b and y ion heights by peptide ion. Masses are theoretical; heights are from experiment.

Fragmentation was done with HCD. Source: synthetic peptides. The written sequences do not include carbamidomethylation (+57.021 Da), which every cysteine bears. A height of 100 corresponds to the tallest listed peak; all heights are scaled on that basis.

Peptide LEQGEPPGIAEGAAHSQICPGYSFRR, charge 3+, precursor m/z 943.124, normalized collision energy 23
  Ion at 243.134, int. 7 "b2"
  Ion at 371.193, int. 6 "b3"
  Ion at 428.214, int. 2 "b4"
  Ion at 557.257, int. 19 "b5"
  Ion at 654.309, int. 1 "b6"
  Ion at 754.365, int. 1 "y12(2+)"
  Ion at 853.913, int. 1 "y15(2+)"
  Ion at 918.434, int. 1 "y16(2+)"
  Ion at 921.468, int. 2 "b9"
  Ion at 953.952, int. 5 "y17(2+)"
  Ion at 1039.005, int. 3 "y19(2+)"
  Ion at 1087.532, int. 9 "y20(2+)"
  Ion at 1136.058, int. 100 "y21(2+)"
  Ion at 1200.579, int. 3 "y22(2+)"
  Ion at 1229.090, int. 15 "y23(2+)"
  Ion at 1293.119, int. 6 "y24(2+)"

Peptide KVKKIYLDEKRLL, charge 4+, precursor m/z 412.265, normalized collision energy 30
  Ion at 132.102, int. 26 "y1"
  Ion at 228.171, int. 12 "b2"
  Ion at 245.186, int. 4 "y2"
  Ion at 265.195, int. 14 "y4(2+)"
  Ion at 299.226, int. 4 "b5(2+)"
  Ion at 329.716, int. 100 "y5(2+)"
  Ion at 356.266, int. 8 "b3"
  Ion at 380.758, int. 4 "b6(2+)"
  Ion at 387.229, int. 18 "y6(2+)"
  Ion at 401.287, int. 32 "y3"
  Ion at 430.931, int. 4 "y10(3+)"
  Ion at 443.771, int. 24 "y7(2+)"
  Ion at 467.957, int. 14 "b11(3+)"
  Ion at 473.629, int. 16 "y11(3+)"
  Ion at 484.361, int. 4 "b4"
  Ion at 494.813, int. 26 "b8(2+)"
  Ion at 506.652, int. 30 "y12(3+)"
  Ion at 525.303, int. 66 "y8(2+)"
  Ion at 529.382, int. 22 "y4"
  Ion at 581.845, int. 20 "y9(2+)"
  Ion at 645.893, int. 26 "y10(2+)"
  Ion at 658.425, int. 10 "y5"
  Ion at 709.940, int. 8 "y11(2+)"
  Ion at 773.452, int. 28 "y6"
  Ion at 886.536, int. 10 "y7"
  Ion at 1049.599, int. 6 "y8"

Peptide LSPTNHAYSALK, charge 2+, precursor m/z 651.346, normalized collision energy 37
  Ion at 147.113, int. 100 "y1"
  Ion at 201.123, int. 31 "b2"
  Ion at 260.197, int. 44 "y2"
  Ion at 395.216, int. 19 "y7(2+)"
  Ion at 418.266, int. 20 "y4"
  Ion at 452.238, int. 10 "y8(2+)"
  Ion at 502.762, int. 18 "y9(2+)"
  Ion at 551.288, int. 43 "y10(2+)"
  Ion at 581.329, int. 29 "y5"
  Ion at 594.804, int. 10 "y11(2+)"
  Ion at 652.366, int. 40 "y6"
  Ion at 721.363, int. 8 "b7"
  Ion at 789.425, int. 29 "y7"
  Ion at 903.468, int. 19 "y8"
  Ion at 1004.516, int. 26 "y9"
  Ion at 1042.495, int. 6 "b10"
  Ion at 1101.569, int. 22 "y10"

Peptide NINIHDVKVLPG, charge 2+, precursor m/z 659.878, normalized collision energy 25
  Ion at 173.092, int. 100 "y2"
  Ion at 228.134, int. 10 "b2"
  Ion at 286.176, int. 14 "y3"
  Ion at 342.177, int. 10 "b3"
  Ion at 432.751, int. 2 "y8(2+)"
  Ion at 455.261, int. 5 "b4"
  Ion at 467.759, int. 3 "b8(2+)"
  Ion at 513.340, int. 2 "y5"
  Ion at 517.293, int. 14 "b9(2+)"
  Ion at 546.314, int. 14 "y10(2+)"
  Ion at 573.835, int. 45 "b10(2+)"
  Ion at 592.320, int. 5 "b5"
  Ion at 602.856, int. 2 "y11(2+)"
  Ion at 612.408, int. 4 "y6"
  Ion at 622.362, int. 7 "b11(2+)"
  Ion at 707.347, int. 7 "b6"
  Ion at 727.435, int. 3 "y7"
  Ion at 806.416, int. 13 "b7"
  Ion at 864.494, int. 15 "y8"
  Ion at 934.510, int. 7 "b8"
  Ion at 977.578, int. 3 "y9"
  Ion at 1033.579, int. 17 "b9"
  Ion at 1091.621, int. 6 "y10"
  Ion at 1146.663, int. 86 "b10"

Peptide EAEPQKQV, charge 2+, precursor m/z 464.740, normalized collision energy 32
  Ion at 118.086, int. 18 "y1"
  Ion at 201.087, int. 46 "b2"
  Ion at 246.145, int. 15 "y2"
  Ion at 300.179, int. 65 "y5(2+)"
  Ion at 330.130, int. 8 "b3"
  Ion at 374.240, int. 49 "y3"
  Ion at 502.298, int. 9 "y4"
  Ion at 599.351, int. 100 "y5"
  Ion at 683.336, int. 6 "b6"
  Ion at 811.394, int. 7 "b7"

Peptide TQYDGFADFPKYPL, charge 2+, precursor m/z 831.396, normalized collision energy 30
  Ion at 132.102, int. 2 "y1"
  Ion at 229.155, int. 100 "y2"
  Ion at 230.114, int. 83 "b2"
  Ion at 392.218, int. 20 "y3"
  Ion at 393.177, int. 7 "b3"
  Ion at 508.204, int. 4 "b4"
  Ion at 520.313, int. 4 "y4"
  Ion at 617.366, int. 31 "y5"
  Ion at 712.294, int. 2 "b6"
  Ion at 764.434, int. 8 "y6"
  Ion at 783.331, int. 1 "b7"
  Ion at 879.461, int. 3 "y7"
  Ion at 898.358, int. 3 "b8"
  Ion at 950.498, int. 5 "y8"
  Ion at 1045.426, int. 3 "b9"
  Ion at 1097.567, int. 2 "y9"
  Ion at 1154.588, int. 5 "y10"
  Ion at 1269.615, int. 5 "y11"
  Ion at 1432.678, int. 10 "y12"

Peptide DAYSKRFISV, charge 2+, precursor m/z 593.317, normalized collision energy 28
  Ion at 118.086, int. 6 "y1"
  Ion at 187.071, int. 30 "b2"
  Ion at 205.118, int. 38 "y2"
  Ion at 318.202, int. 2 "y3"
  Ion at 350.135, int. 21 "b3"
  Ion at 361.185, int. 2 "b6(2+)"
  Ion at 375.237, int. 2 "y6(2+)"
  Ion at 418.753, int. 24 "y7(2+)"
  Ion at 434.719, int. 9 "b7(2+)"
  Ion at 437.167, int. 10 "b4"
  Ion at 465.271, int. 2 "y4"
  Ion at 491.261, int. 54 "b8(2+)"
  Ion at 500.285, int. 100 "y8(2+)"
  Ion at 534.777, int. 27 "b9(2+)"
  Ion at 535.803, int. 89 "y9(2+)"
  Ion at 621.372, int. 28 "y5"
  Ion at 721.363, int. 8 "b6"
  Ion at 749.467, int. 28 "y6"
  Ion at 836.499, int. 99 "y7"
  Ion at 868.431, int. 12 "b7"
  Ion at 981.515, int. 30 "b8"
  Ion at 999.562, int. 44 "y8"
  Ion at 1068.547, int. 4 "b9"

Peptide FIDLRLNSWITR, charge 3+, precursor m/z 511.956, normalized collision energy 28
  Ion at 261.160, int. 5 "b2"
  Ion at 389.251, int. 3 "y3"
  Ion at 523.299, int. 1 "y8(2+)"
  Ion at 575.330, int. 1 "y4"
  Ion at 579.841, int. 19 "y9(2+)"
  Ion at 637.354, int. 100 "y10(2+)"
  Ion at 662.362, int. 1 "y5"
  Ion at 693.896, int. 16 "y11(2+)"

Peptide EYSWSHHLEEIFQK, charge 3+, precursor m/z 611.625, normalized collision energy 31
  Ion at 147.113, int. 25 "y1"
  Ion at 275.171, int. 14 "y2"
  Ion at 293.113, int. 11 "b2"
  Ion at 380.145, int. 1 "b3"
  Ion at 422.240, int. 25 "y3"
  Ion at 520.733, int. 1 "b8(2+)"
  Ion at 522.280, int. 26 "y8(2+)"
  Ion at 535.324, int. 13 "y4"
  Ion at 585.254, int. 4 "b9(2+)"
  Ion at 590.809, int. 32 "y9(2+)"
  Ion at 634.325, int. 73 "y10(2+)"
  Ion at 649.775, int. 12 "b10(2+)"
  Ion at 664.366, int. 18 "y5"
  Ion at 706.318, int. 7 "b11(2+)"
  Ion at 727.365, int. 36 "y11(2+)"
  Ion at 770.881, int. 100 "y12(2+)"
  Ion at 779.852, int. 2 "b12(2+)"
  Ion at 793.409, int. 23 "y6"
  Ion at 852.412, int. 11 "y13(2+)"
  Ion at 906.493, int. 24 "y7"
  Ion at 927.374, int. 2 "b7"
  Ion at 1043.552, int. 25 "y8"
  Ion at 1180.611, int. 4 "y9"

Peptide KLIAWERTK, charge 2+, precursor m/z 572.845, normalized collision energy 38
  Ion at 147.113, int. 3 "y1"
  Ion at 242.186, int. 11 "b2"
  Ion at 248.160, int. 2 "y2"
  Ion at 355.270, int. 7 "b3"
  Ion at 360.195, int. 2 "y5(2+)"
  Ion at 395.714, int. 2 "y6(2+)"
  Ion at 404.262, int. 14 "y3"
  Ion at 426.307, int. 4 "b4"
  Ion at 452.256, int. 2 "y7(2+)"
  Ion at 508.798, int. 2 "y8(2+)"
  Ion at 533.304, int. 11 "y4"
  Ion at 719.383, int. 34 "y5"
  Ion at 790.421, int. 87 "y6"
  Ion at 903.505, int. 100 "y7"
  Ion at 998.578, int. 2 "b8"
  Ion at 1016.589, int. 49 "y8"

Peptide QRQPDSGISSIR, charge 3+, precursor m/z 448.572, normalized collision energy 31
  Ion at 175.119, int. 9 "y1"
  Ion at 231.637, int. 3 "y4(2+)"
  Ion at 285.167, int. 4 "b2"
  Ion at 288.203, int. 4 "y2"
  Ion at 313.156, int. 3 "b5(2+)"
  Ion at 356.672, int. 2 "b6(2+)"
  Ion at 375.235, int. 14 "y3"
  Ion at 385.183, int. 3 "b7(2+)"
  Ion at 413.226, int. 11 "b3"
  Ion at 462.267, int. 100 "y4"
  Ion at 466.246, int. 1 "y9(2+)"
  Ion at 575.351, int. 11 "y5"
  Ion at 625.305, int. 9 "b5"
  Ion at 632.373, int. 17 "y6"
  Ion at 712.337, int. 3 "b6"
  Ion at 719.405, int. 19 "y7"
  Ion at 769.359, int. 26 "b7"
  Ion at 834.432, int. 3 "y8"
  Ion at 882.443, int. 1 "b8"

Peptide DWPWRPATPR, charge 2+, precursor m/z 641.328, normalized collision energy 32
  Ion at 175.119, int. 4 "y1"
  Ion at 272.172, int. 2 "y2"
  Ion at 302.114, int. 2 "b2"
  Ion at 490.775, int. 9 "y8(2+)"
  Ion at 541.309, int. 7 "y5"
  Ion at 583.815, int. 100 "y9(2+)"
  Ion at 741.347, int. 1 "b5"
  Ion at 1010.484, int. 2 "b8"

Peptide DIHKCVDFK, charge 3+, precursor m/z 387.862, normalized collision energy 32
  Ion at 147.113, int. 89 "y1"
  Ion at 229.118, int. 7 "b2"
  Ion at 294.181, int. 100 "y2"
  Ion at 327.655, int. 6 "b5(2+)"
  Ion at 366.177, int. 21 "b3"
  Ion at 377.189, int. 6 "b6(2+)"
  Ion at 398.705, int. 6 "y6(2+)"
  Ion at 409.208, int. 35 "y3"
  Ion at 434.703, int. 8 "b7(2+)"
  Ion at 467.234, int. 48 "y7(2+)"
  Ion at 494.272, int. 9 "b4"
  Ion at 508.277, int. 12 "y4"
  Ion at 654.303, int. 6 "b5"
  Ion at 668.307, int. 27 "y5"
  Ion at 753.371, int. 4 "b6"
  Ion at 796.402, int. 17 "y6"
  Ion at 868.398, int. 3 "b7"

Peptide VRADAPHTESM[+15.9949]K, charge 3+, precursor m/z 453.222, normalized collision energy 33
  Ion at 147.113, int. 12 "y1"
  Ion at 294.148, int. 4 "y2"
  Ion at 305.669, int. 7 "b6(2+)"
  Ion at 374.198, int. 20 "b7(2+)"
  Ion at 381.180, int. 7 "y3"
  Ion at 424.722, int. 24 "b8(2+)"
  Ion at 442.241, int. 45 "b4"
  Ion at 489.244, int. 22 "b9(2+)"
  Ion at 513.278, int. 100 "b5"
  Ion at 532.760, int. 20 "b10(2+)"
  Ion at 610.331, int. 22 "b6"
  Ion at 611.271, int. 11 "y5"
  Ion at 747.390, int. 11 "b7"
  Ion at 748.329, int. 5 "y6"